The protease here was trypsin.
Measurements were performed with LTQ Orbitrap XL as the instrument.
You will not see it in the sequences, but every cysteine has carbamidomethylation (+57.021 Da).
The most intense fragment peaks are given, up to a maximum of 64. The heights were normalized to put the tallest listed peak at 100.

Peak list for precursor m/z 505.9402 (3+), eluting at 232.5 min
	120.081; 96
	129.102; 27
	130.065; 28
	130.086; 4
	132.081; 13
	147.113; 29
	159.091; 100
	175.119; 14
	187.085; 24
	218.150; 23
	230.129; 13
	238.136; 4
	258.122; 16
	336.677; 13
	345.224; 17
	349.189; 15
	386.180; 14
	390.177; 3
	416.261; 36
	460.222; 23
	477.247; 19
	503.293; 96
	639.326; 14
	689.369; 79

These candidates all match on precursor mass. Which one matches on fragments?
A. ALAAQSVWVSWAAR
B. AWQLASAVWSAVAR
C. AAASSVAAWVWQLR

The answer is AWQLASAVWSAVAR, option B. Match counts for b and y ions: 2 for A, 7 for B and 2 for C.

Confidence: 99%
Fragment assignments: 175.119 is y1 +R | 345.224 is y3 +VA | 416.261 is y4 +A | 503.293 is y5 +S | 689.369 is y6 +W | 258.122 is b2 +AW | 386.180 is b3 +Q | 336.677 is y6-17(2+) | 639.326 is b6-18 | 230.129 is a2 | 159.091 is immonium W